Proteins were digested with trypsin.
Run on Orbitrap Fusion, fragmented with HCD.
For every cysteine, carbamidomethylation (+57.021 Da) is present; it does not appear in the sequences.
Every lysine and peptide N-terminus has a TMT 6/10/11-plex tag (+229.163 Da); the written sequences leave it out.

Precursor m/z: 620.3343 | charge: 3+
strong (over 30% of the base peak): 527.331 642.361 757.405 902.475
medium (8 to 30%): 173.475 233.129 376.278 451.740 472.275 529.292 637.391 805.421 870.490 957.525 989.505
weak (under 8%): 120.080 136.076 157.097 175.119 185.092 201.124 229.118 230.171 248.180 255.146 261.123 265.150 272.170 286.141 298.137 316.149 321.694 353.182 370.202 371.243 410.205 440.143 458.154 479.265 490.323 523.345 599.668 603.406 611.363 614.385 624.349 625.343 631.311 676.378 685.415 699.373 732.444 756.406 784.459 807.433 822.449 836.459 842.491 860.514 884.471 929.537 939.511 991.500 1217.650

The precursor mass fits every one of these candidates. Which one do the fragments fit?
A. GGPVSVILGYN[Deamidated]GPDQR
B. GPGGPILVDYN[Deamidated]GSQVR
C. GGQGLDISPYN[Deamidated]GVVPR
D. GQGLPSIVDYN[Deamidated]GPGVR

Answer: C

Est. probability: 99%
Peaks accounted for: 136.076 is Y immonium, 157.097 is GV internal, 175.119 is y1, 185.092 is SP internal, 201.124 is IS internal, 229.118 is LD internal, 230.171 is cleaved tag, 233.129 is PY-CO internal, 255.146 is y2-NH3, 261.123 is PY internal, 272.170 is y2, 286.141 is GLD internal, 316.149 is DIS internal, 371.243 is y3, 451.740 is y8^2+, 472.275 is b3, 527.331 is y5, 529.292 is b4, 625.343 is b5-NH3, 631.311 is PYN[Deamidated]GVV internal, 642.361 is y6, 757.405 is b6, 805.421 is y7, 842.491 is a7, 870.490 is b7, 902.475 is y8, 939.511 is b8-H2O, 957.525 is b8, 989.505 is y9, 1217.650 is b10